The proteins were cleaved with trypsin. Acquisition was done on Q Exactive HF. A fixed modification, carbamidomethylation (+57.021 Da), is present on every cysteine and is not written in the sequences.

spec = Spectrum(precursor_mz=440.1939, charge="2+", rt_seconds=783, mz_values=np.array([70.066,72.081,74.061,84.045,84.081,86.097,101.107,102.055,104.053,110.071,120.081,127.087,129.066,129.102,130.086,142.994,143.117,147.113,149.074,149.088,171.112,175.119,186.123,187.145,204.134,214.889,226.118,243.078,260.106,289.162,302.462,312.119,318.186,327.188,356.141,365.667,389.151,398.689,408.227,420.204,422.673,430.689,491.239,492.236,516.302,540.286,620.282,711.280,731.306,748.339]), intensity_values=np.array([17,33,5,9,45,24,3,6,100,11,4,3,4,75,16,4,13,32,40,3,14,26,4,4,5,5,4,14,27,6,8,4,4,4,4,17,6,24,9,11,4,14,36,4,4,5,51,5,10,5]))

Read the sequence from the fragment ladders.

The neutral mass is 878.373 Da for the 2+ precursor at m/z 440.1939.

The y ions, taken from the C-terminus, build up from water plus a proton (19.018):
y1 175.119: +156.101 = R
y2 289.162: +114.043 = N
y3 420.204: +131.042 = M
y4 491.239: +71.035 = A
y5 620.282: +129.043 = E
y6 748.339: +128.057 = Q
Last y ion to whole peptide (MH+): 131.04 = M

Here is the b series, read from the N-terminus and starting from a proton (1.007):
b2 260.106: +259.099 = a gap, perhaps C(+57.02) + V, or M + Q
b3 389.151: +129.045 = E

The peptide matched here is MQEAMNR; its mass is calculated as 878.374 Da.

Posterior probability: 99%
Peak annotations: {"imm E-H2O": 84.045, "imm E": 102.055, "imm M": 104.053, "y1": 175.119, "b2-NH3": 243.078, "b2": 260.106, "y2": 289.162, "y6-H2O^2": 365.667, "b3": 389.151, "y3": 420.204, "y4": 491.239, "y5": 620.282, "y6-NH3": 731.306, "y6": 748.339}